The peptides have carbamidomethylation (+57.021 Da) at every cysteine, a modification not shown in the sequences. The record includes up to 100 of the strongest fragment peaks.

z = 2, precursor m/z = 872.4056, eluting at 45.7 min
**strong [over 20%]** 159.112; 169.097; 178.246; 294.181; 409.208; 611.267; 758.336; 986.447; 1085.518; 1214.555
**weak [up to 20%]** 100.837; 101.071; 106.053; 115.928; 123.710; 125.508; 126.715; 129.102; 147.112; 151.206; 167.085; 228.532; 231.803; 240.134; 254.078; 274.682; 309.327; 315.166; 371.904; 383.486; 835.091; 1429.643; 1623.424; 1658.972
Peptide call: VSAGSQEVDIFSDN[Deamidated]FK
Certainty: 99%
Modifications: deamidation on N14 | Monoisotopic mass: 1742.7999 Da | Precursor error: -1.9 ppm | Matched intensity: 64% | Cleavages seen: 9 of 15 | Neutral mass: 1742.797 Da | Order not shown by the fragments: V1-G4, S5-Q6, D9-I10, S12-D13
Explained peaks: Imm-Q at 101.07 | y1-H2O at 129.10 | y1 at 147.11 | a2 at 159.11 | b2-H2O at 169.10 | b3-H2O at 240.13 | y2 at 294.18 | b4 at 315.17 | y3 at 409.21 | y5 at 611.27 | y6 at 758.34 | y8 at 986.45 | y9 at 1085.52 | y10 at 1214.56 | y12 at 1429.64

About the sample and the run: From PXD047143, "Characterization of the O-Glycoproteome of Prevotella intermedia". The sample material stems from Prevotella intermedia ATCC 25611 = DSM 20706. Experimental condition: strain: ATCC 25611. Enzymatic digestion was performed using trypsin. MS used: Orbitrap Fusion Lumos.